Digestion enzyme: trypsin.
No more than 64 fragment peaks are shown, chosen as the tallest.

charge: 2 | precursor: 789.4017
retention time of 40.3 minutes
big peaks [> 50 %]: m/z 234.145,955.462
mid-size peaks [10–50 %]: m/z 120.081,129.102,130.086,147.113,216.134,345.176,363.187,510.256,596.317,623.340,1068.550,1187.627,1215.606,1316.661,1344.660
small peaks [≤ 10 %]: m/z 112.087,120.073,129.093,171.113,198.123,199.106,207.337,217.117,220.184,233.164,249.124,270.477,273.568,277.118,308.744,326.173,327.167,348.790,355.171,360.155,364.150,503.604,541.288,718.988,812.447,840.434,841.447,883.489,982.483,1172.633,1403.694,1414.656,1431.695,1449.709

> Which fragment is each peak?
147.113  y1
234.145  y2
363.187  y3
510.256  y4
623.340  y5
982.483  y8
326.173  b3
596.317  b5
840.434  b7
955.462  b8
1068.550  b9
1215.606  b10
1344.660  b11
1431.695  b12
129.102  y1-18
130.086  y1-17
216.134  y2-18
217.117  y2-17
345.176  y3-18
1414.656  b12-17
812.447  a7
1187.627  a10
1316.661  a11
1403.694  a12
249.124  FE-28 internal
277.118  FE internal
360.155  PFD internal
364.150  FES internal
112.087  imm(R-17)
120.081  imm(F)
841.447  b7 iso1

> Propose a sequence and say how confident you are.
1) (pyro)-QLTNRPFDIFESK: 0.99